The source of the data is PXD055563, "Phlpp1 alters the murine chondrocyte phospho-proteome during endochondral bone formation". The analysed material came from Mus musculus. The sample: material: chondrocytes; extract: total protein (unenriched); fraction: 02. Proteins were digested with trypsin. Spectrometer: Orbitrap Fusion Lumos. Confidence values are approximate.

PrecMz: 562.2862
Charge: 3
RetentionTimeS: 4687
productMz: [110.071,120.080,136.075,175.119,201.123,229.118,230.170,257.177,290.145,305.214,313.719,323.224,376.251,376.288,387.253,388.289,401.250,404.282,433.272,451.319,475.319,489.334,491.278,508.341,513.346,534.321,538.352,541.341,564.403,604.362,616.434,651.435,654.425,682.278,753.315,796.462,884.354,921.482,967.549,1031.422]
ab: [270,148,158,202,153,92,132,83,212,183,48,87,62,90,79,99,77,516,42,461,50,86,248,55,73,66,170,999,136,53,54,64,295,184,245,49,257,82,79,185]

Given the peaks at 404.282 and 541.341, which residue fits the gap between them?
The interval measures 137.059 and matches histidine (H), residue mass 137.059.

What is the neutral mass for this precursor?
It is 1683.837 Da, since (m/z − 1.00728) × 3 gives that value.

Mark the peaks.
175.12 y1; 290.15 y2; 682.28 y6; 753.32 y7; 884.35 y8; 1031.42 y9; 404.28 b1; 541.34 b2; 654.43 b3; 401.25 b4²⁺; 376.29 a1; 513.35 a2; 110.07 immonium H; 120.08 immonium F; 136.08 immonium Y; 305.21 intact tag

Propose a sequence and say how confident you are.
(tmtpro)-VHLFMAGGYDDR 99%

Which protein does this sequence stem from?
Alpha-1,3/1,6-mannosyltransferase ALG2 (Alg2, Q9DBE8), residues 262 to 273.

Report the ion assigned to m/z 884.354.
The peak at m/z 884.354 is the ion y8, which here means the last 8 residues (MAGGYDDR), charge 1+.

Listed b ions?
b1, b2, b3 and b4.